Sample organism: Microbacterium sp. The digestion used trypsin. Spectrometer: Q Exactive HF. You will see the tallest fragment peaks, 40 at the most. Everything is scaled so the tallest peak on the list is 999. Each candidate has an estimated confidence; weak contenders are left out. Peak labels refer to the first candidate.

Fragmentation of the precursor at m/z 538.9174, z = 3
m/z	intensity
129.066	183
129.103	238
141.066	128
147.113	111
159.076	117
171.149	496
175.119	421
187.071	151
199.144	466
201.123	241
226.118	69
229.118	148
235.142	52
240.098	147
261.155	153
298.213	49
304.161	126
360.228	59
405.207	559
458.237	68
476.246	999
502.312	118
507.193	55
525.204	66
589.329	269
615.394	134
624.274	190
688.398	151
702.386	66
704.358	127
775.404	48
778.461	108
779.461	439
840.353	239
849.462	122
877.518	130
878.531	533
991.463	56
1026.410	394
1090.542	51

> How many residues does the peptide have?
Its length is 15 residues.

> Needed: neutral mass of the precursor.
It comes to 1613.730 Da, via (m/z − 1.00728) × 3.

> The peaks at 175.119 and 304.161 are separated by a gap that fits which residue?
Here the gap is 129.042, a match for glutamate (E) with its residue mass of 129.043.

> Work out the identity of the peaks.
175.119 [y1], 304.161 [y2], 405.207 [y3], 476.246 [y4], 589.329 [y5], 704.358 [y6], 991.463 [y9], 1090.542 [y10], 187.071 [b2], 525.204 [b5], 624.274 [b6], 840.353 [b8], 1026.410 [b10], 458.237 [y4-H2O], 507.193 [b5-H2O], 159.076 [a2], 201.123 [VT internal], 229.118 [DL internal]

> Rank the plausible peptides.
{"ADNSHVTDADLATER": "very strong, 99%"}
Looks chimeric with: VVVYIAQKR (2+, m/z 538.33): 199.144 [b2], 298.213 [b3], 502.312 [y4], 615.394 [y5], 778.461 [y6]